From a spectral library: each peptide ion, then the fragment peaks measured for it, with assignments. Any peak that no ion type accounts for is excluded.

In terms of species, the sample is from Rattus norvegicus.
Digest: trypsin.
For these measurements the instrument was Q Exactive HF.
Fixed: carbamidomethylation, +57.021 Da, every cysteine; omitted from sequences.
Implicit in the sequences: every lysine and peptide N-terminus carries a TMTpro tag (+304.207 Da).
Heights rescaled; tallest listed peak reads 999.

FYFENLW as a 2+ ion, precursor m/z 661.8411
(1118.585 29)[b(6)] (1090.589 22)[a(6)]
(1005.500 658)[b(5)] (988.473 15)[b(5)-NH3]
(987.488 13)[b(5)-H2O] (977.505 157)[a(5)]
(891.457 785)[b(4)] (863.462 131)[a(4)]
(762.414 687)[b(3)] (734.420 208)[a(3)]
(615.346 999)[b(2)] (587.351 149)[a(2)]
(452.283 555)[b(1)] (424.288 109)[a(1)]
(391.161 39)[internal-FEN] (318.181 74)[y(2)]
(311.139 17)[internal-YF] (305.214 64)[whole tag]
(283.144 21)[internal-YF-CO] (277.118 73)[internal-FE]
(249.123 30)[internal-FE-CO] (244.093 48)[internal-EN]
(228.134 30)[internal-NL] (226.082 113)[internal-EN-H2O]
(205.097 248)[y(1)] (200.139 100)[internal-NL-CO]
(159.092 196)[immonium W] (136.076 100)[immonium Y]
(120.081 585)[immonium F]
Match probability: 99%

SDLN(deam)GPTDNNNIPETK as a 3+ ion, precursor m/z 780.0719
(1447.662 96)[b(11)] (1333.620 27)[b(10)]
(1316.595 32)[b(10)-NH3] (1219.577 38)[b(9)]
(1105.533 97)[b(8)] (1087.525 20)[b(8)-H2O]
(990.506 71)[b(7)] (972.497 37)[b(7)-H2O]
(891.547 19)[y(5)] (792.406 297)[b(5)]
(778.463 999)[y(4)] (760.452 66)[y(4)-H2O]
(735.385 299)[b(4)] (681.411 98)[y(3)]
(663.400 24)[y(3)-H2O] (620.358 143)[b(3)]
(552.368 193)[y(2)] (507.273 111)[b(2)]
(451.320 112)[y(1)] (392.246 25)[b(1)]
(314.135 21)[internal-PTD] (305.214 62)[whole tag]
Match probability: 99%

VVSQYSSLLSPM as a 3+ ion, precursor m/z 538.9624
(1150.644 19)[b(8)-H2O] (1055.569 80)[b(7)]
(1037.558 292)[b(7)-H2O] (1027.573 16)[a(7)]
(968.538 65)[b(6)] (950.527 86)[b(6)-H2O]
(881.505 149)[b(5)] (853.509 24)[a(5)]
(718.442 837)[b(4)] (700.431 238)[b(4)-H2O]
(690.447 77)[a(4)] (590.383 233)[b(3)]
(572.373 255)[b(3)-H2O] (503.351 534)[b(2)]
(475.357 21)[a(2)] (429.217 19)[y(4)-H2O]
(404.283 605)[b(1)] (401.240 23)[internal-SSLL]
(376.288 84)[a(1)] (334.143 118)[y(3)]
(314.208 32)[internal-SLL] (305.215 57)[whole tag]
(288.155 31)[internal-SSL] (270.145 82)[internal-SSL-H2O]
(251.103 23)[internal-YS] (247.111 999)[y(2)]
(233.092 28)[internal-YS-H2O] (227.175 19)[internal-LL]
(223.108 13)[internal-YS-CO] (216.098 53)[internal-SQ]
(201.123 93)[internal-SL] (199.181 14)[internal-LL-CO]
(198.087 39)[internal-SQ-H2O] (185.092 68)[internal-SP]
(173.128 42)[internal-SL-CO] (157.097 78)[internal-SP-CO]
(150.058 48)[y(1)] (136.076 837)[immonium Y]
Match probability: 99%